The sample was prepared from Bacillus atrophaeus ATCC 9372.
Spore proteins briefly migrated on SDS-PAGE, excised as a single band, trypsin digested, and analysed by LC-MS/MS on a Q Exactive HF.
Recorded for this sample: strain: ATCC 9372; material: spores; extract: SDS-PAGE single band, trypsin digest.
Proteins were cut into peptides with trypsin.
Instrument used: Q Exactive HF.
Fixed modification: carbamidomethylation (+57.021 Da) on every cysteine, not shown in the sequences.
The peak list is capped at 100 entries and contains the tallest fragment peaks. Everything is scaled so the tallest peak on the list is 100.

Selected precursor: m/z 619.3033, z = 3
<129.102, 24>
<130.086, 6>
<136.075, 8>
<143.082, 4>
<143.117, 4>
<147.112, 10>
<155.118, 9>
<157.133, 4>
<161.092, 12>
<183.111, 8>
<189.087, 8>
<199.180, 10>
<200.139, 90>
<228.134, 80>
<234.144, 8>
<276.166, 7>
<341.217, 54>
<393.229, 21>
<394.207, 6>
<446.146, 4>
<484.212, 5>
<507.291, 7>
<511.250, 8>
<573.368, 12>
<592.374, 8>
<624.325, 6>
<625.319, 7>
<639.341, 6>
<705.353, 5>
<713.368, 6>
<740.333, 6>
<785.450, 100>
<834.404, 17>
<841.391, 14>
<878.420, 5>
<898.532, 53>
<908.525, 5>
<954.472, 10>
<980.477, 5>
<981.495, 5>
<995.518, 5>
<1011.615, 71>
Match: TSNEDVQKLTDEYVSK (90%)
Modified residues: none | Precursor mass error: +1.8 ppm | Bonds covered: 7 of 15 | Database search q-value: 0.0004 | Protein: Ribosome-recycling factor (frr, A0ABM5LWC9) | Position in protein: 155-170 | Organism: Bacillus atrophaeus
Fragment annotation:
mz,ion
129.10,y1-H2O
130.09,y1-NH3
136.08,imm(Y)
147.11,y1
161.09,a2
189.09,b2
234.14,y2
625.32,y5
740.33,y6
834.40,y14++
841.39,y7
954.47,y8